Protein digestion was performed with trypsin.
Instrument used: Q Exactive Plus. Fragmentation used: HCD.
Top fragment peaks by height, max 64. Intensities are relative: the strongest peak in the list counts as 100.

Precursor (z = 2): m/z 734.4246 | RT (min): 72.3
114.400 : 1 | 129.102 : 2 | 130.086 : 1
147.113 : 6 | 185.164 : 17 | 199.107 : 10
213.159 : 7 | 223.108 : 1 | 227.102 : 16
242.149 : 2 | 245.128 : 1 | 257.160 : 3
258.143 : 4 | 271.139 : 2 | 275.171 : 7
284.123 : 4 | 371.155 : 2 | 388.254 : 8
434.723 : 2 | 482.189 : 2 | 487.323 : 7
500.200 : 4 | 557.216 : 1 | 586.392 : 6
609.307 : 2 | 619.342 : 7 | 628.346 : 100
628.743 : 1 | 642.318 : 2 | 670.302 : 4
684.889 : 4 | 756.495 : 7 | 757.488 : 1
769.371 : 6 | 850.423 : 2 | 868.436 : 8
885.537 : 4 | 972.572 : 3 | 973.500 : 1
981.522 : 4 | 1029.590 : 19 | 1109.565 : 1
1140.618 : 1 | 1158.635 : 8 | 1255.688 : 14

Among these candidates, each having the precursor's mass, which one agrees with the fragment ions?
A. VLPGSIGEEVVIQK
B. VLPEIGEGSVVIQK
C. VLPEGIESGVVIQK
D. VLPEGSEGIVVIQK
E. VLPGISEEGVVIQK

Choose D, VLPEGSEGIVVIQK. Series b and y, matched ions: 11 for A, 12 for B, 13 for C, 16 for D and 11 for E.

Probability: 99%
Ion assignments: y12^2 628.35, y10 1029.59, a2 185.16, int PE 227.10, y12 1255.69, int PE-CO 199.11, y11 1158.64, y3 388.25, b2 213.16, y12-H2O^2 619.34, y7 756.50, y2 275.17, y4 487.32, y5 586.39, y1 147.11, b8 769.37, y2-NH3 258.14, y8 885.54, int PEG 284.12, y13^2 684.89, int PEGSE 500.20, b10 981.52, y9 972.57, y2-H2O 257.16, y1-H2O 129.10, int PEGS 371.16, int IQ 242.15, y1-NH3 130.09, int PEGSEG 557.22, y11-H2O 1140.62